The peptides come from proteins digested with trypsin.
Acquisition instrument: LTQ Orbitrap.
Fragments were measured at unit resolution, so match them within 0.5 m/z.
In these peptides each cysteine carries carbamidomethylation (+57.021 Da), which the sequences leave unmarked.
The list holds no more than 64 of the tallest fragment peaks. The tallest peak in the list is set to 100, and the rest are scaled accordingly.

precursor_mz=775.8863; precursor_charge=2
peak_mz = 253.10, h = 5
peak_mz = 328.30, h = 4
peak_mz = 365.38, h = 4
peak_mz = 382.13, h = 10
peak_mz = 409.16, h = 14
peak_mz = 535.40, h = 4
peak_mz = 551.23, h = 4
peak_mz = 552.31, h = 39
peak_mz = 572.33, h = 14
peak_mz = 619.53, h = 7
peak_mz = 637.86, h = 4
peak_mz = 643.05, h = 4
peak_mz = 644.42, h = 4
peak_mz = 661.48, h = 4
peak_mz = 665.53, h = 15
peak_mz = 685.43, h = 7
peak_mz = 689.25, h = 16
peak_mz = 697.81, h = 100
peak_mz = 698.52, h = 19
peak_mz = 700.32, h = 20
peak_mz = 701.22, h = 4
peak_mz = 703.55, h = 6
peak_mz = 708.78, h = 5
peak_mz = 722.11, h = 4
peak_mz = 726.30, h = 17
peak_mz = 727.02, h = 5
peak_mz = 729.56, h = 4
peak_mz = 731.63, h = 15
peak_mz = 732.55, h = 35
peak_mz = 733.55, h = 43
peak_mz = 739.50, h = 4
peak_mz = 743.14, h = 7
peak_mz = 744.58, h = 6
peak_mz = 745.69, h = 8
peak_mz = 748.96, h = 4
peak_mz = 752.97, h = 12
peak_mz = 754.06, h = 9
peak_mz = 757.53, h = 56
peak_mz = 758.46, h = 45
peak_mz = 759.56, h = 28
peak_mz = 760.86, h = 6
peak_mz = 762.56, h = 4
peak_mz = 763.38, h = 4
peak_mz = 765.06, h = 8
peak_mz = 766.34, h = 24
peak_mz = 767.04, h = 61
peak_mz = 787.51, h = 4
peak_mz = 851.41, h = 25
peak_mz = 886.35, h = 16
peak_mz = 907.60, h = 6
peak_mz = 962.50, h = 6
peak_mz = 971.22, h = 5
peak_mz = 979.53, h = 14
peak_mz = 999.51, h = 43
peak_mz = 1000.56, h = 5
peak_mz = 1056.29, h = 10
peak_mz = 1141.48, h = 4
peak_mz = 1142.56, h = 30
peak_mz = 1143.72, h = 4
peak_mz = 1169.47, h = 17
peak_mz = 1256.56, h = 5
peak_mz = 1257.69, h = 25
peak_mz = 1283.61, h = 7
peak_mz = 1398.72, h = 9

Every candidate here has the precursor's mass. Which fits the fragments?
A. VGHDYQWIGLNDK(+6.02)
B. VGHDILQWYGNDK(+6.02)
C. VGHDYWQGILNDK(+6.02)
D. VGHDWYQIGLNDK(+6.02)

Answer: A

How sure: 99%
Marked peaks: 697.81 y11 2+, 767.04 parent-H2O 2+, 999.51 b8, 552.31 y5, 1142.56 y9, 851.41 y7, 1257.69 y10, 700.32 b6, 726.30 y12 2+, 1169.47 b10, 886.35 b7, 665.53 y6, 409.16 b4, 979.53 y8, 572.33 b5, 382.13 y3, 1398.72 b12, 1283.61 b11, 962.50 y8-NH3, 1000.56 b8 13C, 701.22 b6 13C, 1143.72 y9 13C